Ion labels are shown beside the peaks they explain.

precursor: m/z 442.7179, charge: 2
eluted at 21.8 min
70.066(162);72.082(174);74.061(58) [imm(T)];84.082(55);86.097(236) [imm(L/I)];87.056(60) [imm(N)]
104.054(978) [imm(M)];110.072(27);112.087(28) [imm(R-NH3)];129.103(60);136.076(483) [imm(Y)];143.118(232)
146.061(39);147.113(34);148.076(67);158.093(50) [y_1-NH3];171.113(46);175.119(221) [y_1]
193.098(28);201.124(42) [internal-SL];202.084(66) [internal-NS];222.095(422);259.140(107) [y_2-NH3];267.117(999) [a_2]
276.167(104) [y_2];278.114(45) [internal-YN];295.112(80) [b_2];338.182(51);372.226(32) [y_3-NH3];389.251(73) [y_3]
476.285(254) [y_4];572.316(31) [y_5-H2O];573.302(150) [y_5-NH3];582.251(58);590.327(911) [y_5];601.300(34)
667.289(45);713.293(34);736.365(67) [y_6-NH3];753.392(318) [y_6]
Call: MYNSLTR
Certainty: almost certain, 99%
Also possible: none
Formula: C37H61N11O12S; Calculated mass: 883.4222 Da; Matched intensity: 78%; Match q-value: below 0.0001; Stretches of unproven order: none

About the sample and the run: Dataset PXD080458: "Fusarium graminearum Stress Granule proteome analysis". The sample was sourced from Fusarium graminearum. Protease for the digest: trypsin. Spectrometer: Q Exactive.